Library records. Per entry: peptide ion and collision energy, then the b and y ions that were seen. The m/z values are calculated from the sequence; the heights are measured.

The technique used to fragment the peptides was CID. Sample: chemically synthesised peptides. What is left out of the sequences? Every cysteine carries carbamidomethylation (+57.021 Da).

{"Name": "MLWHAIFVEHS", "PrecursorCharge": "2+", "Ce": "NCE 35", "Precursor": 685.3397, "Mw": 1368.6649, "moz": [243.109, 245.132, 320.157, 366.190, 372.151, 431.211, 450.233, 470.238, 471.220, 499.768, 563.277, 568.270, 618.288, 619.819, 632.818, 639.307, 731.372, 752.391, 802.409, 899.460, 939.468, 998.528, 1125.548, 1127.571, 1238.632, 1264.630], "rel": [113, 53, 2, 21, 101, 84, 9, 233, 168, 12, 999, 274, 544, 324, 832, 515, 383, 346, 731, 244, 585, 330, 190, 510, 16, 2], "annotation": ["y2", "b2", "b5^2", "y6^2", "y3", "b3", "b7^2", "y8^2", "y4", "b8^2", "y9^2", "b4", "y5", "y10^2", "b10^2", "b5", "y6", "b6", "y7", "b7", "y8", "b8", "y9", "b9", "y10", "b10"]}

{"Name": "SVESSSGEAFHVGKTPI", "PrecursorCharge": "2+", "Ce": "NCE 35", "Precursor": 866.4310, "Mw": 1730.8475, "moz": [316.150, 330.202, 403.182, 458.297, 515.319, 549.801, 559.741, 577.246, 578.311, 614.387, 665.344, 701.833, 708.859, 751.446, 752.357, 763.310, 773.381, 800.884, 834.348, 898.515, 969.552, 981.416, 1098.594, 1118.475, 1155.616, 1217.543, 1242.648, 1274.565, 1329.680, 1402.660, 1416.712, 1503.707, 1545.754], "rel": [18, 104, 12, 24, 173, 25, 25, 30, 5, 110, 20, 53, 142, 275, 999, 88, 158, 185, 326, 106, 104, 48, 34, 316, 183, 448, 146, 76, 50, 322, 33, 178, 5], "annotation": ["b3", "y3", "b4", "y4", "y5", "y10^2", "b11^2", "b6", "y11^2", "y6", "y13^2", "b14^2", "y14^2", "y7", "b15^2", "b8", "y15^2", "b16^2", "b9", "y8", "y9", "b10", "y10", "b11", "y11", "b12", "y12", "b13", "y13", "b14", "y14", "b15", "y15"]}

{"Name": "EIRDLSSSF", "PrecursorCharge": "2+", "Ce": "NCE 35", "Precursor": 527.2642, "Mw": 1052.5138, "moz": [166.086, 243.134, 253.118, 314.177, 340.150, 357.693, 399.235, 401.209, 406.201, 427.182, 444.725, 462.743, 514.262, 540.266, 627.346, 655.293, 714.378, 801.410, 811.394, 888.442, 924.479], "rel": [641, 55, 833, 2, 310, 15, 149, 20, 7, 717, 410, 9, 46, 31, 463, 97, 543, 798, 270, 999, 1], "annotation": ["y1", "b2", "y2", "b5^2", "y3", "b6^2", "b3", "b7^2", "y7^2", "y4", "b8^2", "y8^2", "b4", "y5", "b5", "y6", "b6", "b7", "y7", "b8", "y8"]}

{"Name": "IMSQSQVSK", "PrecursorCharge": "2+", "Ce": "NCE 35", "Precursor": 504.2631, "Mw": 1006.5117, "moz": [147.113, 234.145, 245.132, 332.164, 333.213, 338.685, 382.201, 447.721, 460.222, 461.272, 547.254, 548.304, 675.313, 676.362, 763.394, 774.381, 861.413, 894.435], "rel": [3, 40, 211, 26, 31, 1, 34, 53, 25, 26, 15, 92, 14, 53, 999, 34, 15, 61], "annotation": ["y1", "y2", "b2", "b3", "y3", "y6^2", "y7^2", "y8^2", "b4", "y4", "b5", "y5", "b6", "y6", "y7", "b7", "b8", "y8"]}

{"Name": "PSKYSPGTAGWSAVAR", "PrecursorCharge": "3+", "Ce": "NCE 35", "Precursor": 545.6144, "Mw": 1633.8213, "moz": [157.097, 173.116, 175.119, 185.092, 246.156, 252.150, 282.145, 313.187, 345.190, 345.224, 359.182, 409.219, 409.706, 416.262, 445.224, 459.743, 473.735, 476.250, 488.254, 503.294, 536.780, 563.282, 566.775, 580.296, 610.291, 645.809, 660.335, 661.828, 689.373, 717.357, 725.875, 730.862, 746.394, 769.392, 817.432, 818.404, 889.441, 918.479, 946.463, 975.501, 1072.553, 1132.542], "rel": [3, 9, 28, 22, 57, 16, 10, 71, 288, 288, 19, 43, 111, 418, 389, 98, 171, 73, 33, 999, 369, 211, 303, 43, 189, 86, 23, 32, 396, 85, 120, 35, 786, 136, 144, 145, 74, 14, 101, 14, 4, 7], "annotation": ["b3^2", "y3^2", "y1", "b2", "y2", "y5^2", "b5^2", "b3", "y6^2", "y3", "b7^2", "y8^2", "b8^2", "y4", "b9^2", "y9^2", "b10^2", "b4", "y10^2", "y5", "y11^2", "b5", "b11^2", "y12^2", "b12^2", "b13^2", "b6", "y13^2", "y6", "b7", "y14^2", "b15^2", "y7", "y15^2", "y8", "b8", "b9", "y9", "b10", "y10", "y11", "b11"]}

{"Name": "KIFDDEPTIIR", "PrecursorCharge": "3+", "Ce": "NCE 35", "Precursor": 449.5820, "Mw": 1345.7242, "moz": [175.119, 195.131, 201.147, 242.186, 252.644, 288.203, 300.197, 310.158, 364.719, 374.679, 389.255, 401.287, 422.232, 423.206, 473.729, 479.746, 502.335, 504.282, 530.271, 553.280, 586.814, 599.388, 609.822, 619.309, 728.430, 748.351, 843.457, 845.404, 946.452, 1059.536], "rel": [45, 3, 16, 86, 2, 278, 999, 11, 8, 283, 140, 138, 24, 40, 96, 7, 124, 163, 60, 12, 19, 299, 20, 617, 2, 693, 1, 1, 10, 2], "annotation": ["y1", "b3^2", "y3^2", "b2", "b4^2", "y2", "y5^2", "b5^2", "y6^2", "b6^2", "b3", "y3", "y7^2", "b7^2", "b8^2", "y8^2", "y4", "b4", "b9^2", "y9^2", "b10^2", "y5", "y10^2", "b5", "y6", "b6", "y7", "b7", "b8", "b9"]}

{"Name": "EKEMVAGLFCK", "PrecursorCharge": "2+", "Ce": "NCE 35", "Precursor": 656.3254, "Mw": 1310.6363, "moz": [258.145, 307.143, 309.152, 344.670, 348.181, 373.181, 387.187, 429.723, 454.212, 463.235, 503.257, 518.228, 527.757, 567.296, 583.273, 591.804, 617.296, 624.317, 688.333, 695.354, 745.355, 794.423, 858.439, 925.463, 1005.507, 1054.506, 1165.538, 1182.601], "rel": [72, 93, 5, 1, 2, 2, 118, 3, 235, 5, 2, 61, 8, 89, 25, 295, 101, 606, 80, 999, 19, 470, 83, 466, 54, 639, 66, 5], "annotation": ["b2", "y2", "b5^2", "b6^2", "y6^2", "b7^2", "b3", "b8^2", "y3", "y8^2", "b9^2", "b4", "y9^2", "y4", "b10^2", "y10^2", "b5", "y5", "b6", "y6", "b7", "y7", "b8", "y8", "b9", "y9", "b10", "y10"]}

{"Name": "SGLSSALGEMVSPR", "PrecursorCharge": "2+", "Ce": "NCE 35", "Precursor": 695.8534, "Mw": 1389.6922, "moz": [258.145, 272.172, 345.177, 359.204, 388.192, 432.209, 444.734, 458.272, 480.253, 503.246, 567.285, 589.313, 616.330, 623.827, 652.337, 673.352, 718.355, 775.377, 802.394, 888.461, 933.435, 959.498, 1032.503, 1046.530, 1119.535, 1133.562, 1216.588, 1246.646], "rel": [22, 260, 37, 880, 4, 23, 11, 201, 8, 113, 50, 310, 285, 40, 62, 151, 206, 999, 135, 412, 133, 150, 789, 135, 310, 67, 21, 1], "annotation": ["b3", "y2", "b4", "y3", "y7^2", "b5", "y8^2", "y4", "y9^2", "b6", "y11^2", "y5", "b7", "y12^2", "y13^2", "b8", "y6", "y7", "b9", "y8", "b10", "y9", "b11", "y10", "b12", "y11", "b13", "y12"]}

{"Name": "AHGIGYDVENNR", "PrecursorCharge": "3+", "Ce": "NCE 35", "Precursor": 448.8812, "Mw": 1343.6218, "moz": [145.085, 175.119, 190.108, 202.106, 209.103, 266.125, 266.627, 289.162, 300.150, 316.162, 357.664, 373.675, 379.209, 403.205, 407.198, 436.230, 455.207, 471.719, 483.717, 528.741, 532.247, 540.259, 568.770, 585.762, 599.294, 631.316, 637.300, 714.321, 746.343, 813.389, 909.406, 942.432, 966.428], "rel": [1, 11, 1, 11, 6, 2, 112, 48, 31, 383, 218, 113, 22, 462, 846, 19, 7, 355, 7, 71, 999, 3, 22, 13, 102, 117, 5, 398, 20, 115, 1, 6, 1], "annotation": ["y2^2", "y1", "b4^2", "y3^2", "b2", "b3", "y4^2", "y2", "b6^2", "y5^2", "b7^2", "y6^2", "b4", "y3", "b8^2", "b5", "y7^2", "b9^2", "y8^2", "b10^2", "y4", "y9^2", "y10^2", "b11^2", "b6", "y5", "y11^2", "b7", "y6", "b8", "y7", "b9", "y8"]}

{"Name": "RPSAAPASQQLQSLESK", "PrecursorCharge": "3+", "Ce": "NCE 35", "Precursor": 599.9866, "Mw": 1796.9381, "moz": [171.100, 182.097, 234.145, 242.137, 254.161, 282.155, 290.664, 326.182, 341.193, 346.185, 363.187, 369.698, 402.727, 412.230, 433.728, 466.756, 476.271, 483.267, 497.757, 530.785, 554.299, 563.304, 574.301, 580.320, 609.820, 618.328, 651.357, 658.346, 661.844, 691.362, 718.386, 729.383, 738.389, 772.899, 782.908, 804.446, 821.426, 826.424, 866.448, 932.505, 994.506, 1060.563, 1107.591, 1147.595, 1218.632, 1235.649, 1315.685, 1322.681], "rel": [1, 1, 171, 9, 9, 1, 56, 48, 4, 37, 258, 121, 81, 23, 149, 88, 141, 217, 874, 62, 936, 481, 120, 4, 86, 714, 221, 77, 249, 654, 715, 2, 132, 5, 999, 484, 2, 231, 93, 250, 56, 26, 16, 11, 2, 1, 1, 1], "annotation": ["b3^2", "y3^2", "y2", "b5^2", "b2", "y5^2", "b6^2", "b7^2", "b3", "y6^2", "y3", "b8^2", "y7^2", "b4", "b9^2", "y8^2", "y4", "b5", "b10^2", "y9^2", "b11^2", "y5", "y10^2", "b6", "y11^2", "b12^2", "b7", "y12^2", "b13^2", "y6", "b14^2", "y14^2", "b8", "y15^2", "b15^2", "y7", "y16^2", "b16^2", "b9", "y8", "b10", "y9", "b11", "y10", "y11", "b12", "y12", "b13"]}

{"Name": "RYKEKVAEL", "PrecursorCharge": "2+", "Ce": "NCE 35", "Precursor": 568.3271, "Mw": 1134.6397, "moz": [261.145, 280.176, 289.158, 320.172, 332.182, 344.697, 353.206, 402.740, 408.745, 431.250, 438.259, 448.267, 490.277, 502.780, 559.345, 577.309, 688.388, 705.404, 804.473, 816.483, 875.510, 979.546, 1004.552], "rel": [12, 2, 1, 12, 13, 7, 41, 79, 17, 15, 240, 45, 7, 999, 204, 31, 23, 108, 159, 12, 101, 12, 4], "annotation": ["y2", "y5^2", "b4^2", "b2", "y3", "y6^2", "b5^2", "b6^2", "y7^2", "y4", "b7^2", "b3", "y8^2", "b8^2", "y5", "b4", "y6", "b5", "b6", "y7", "b7", "y8", "b8"]}

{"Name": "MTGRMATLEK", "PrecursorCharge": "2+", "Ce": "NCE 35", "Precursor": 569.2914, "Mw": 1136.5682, "moz": [233.095, 276.155, 281.166, 289.133, 290.117, 324.651, 375.175, 389.239, 424.737, 431.717, 446.218, 453.247, 490.287, 496.239, 503.771, 561.324, 577.258, 648.296, 692.365, 749.343, 848.466, 862.427, 905.487, 991.470, 1006.535], "rel": [19, 104, 1, 4, 1, 6, 3, 94, 8, 38, 99, 70, 109, 61, 129, 140, 32, 152, 64, 156, 12, 582, 77, 999, 56], "annotation": ["b2", "y2", "y5^2", "b5^2", "b3", "b6^2", "b7^2", "y3", "y7^2", "b8^2", "b4", "y8^2", "y4", "b9^2", "y9^2", "y5", "b5", "b6", "y6", "b7", "y7", "b8", "y8", "b9", "y9"]}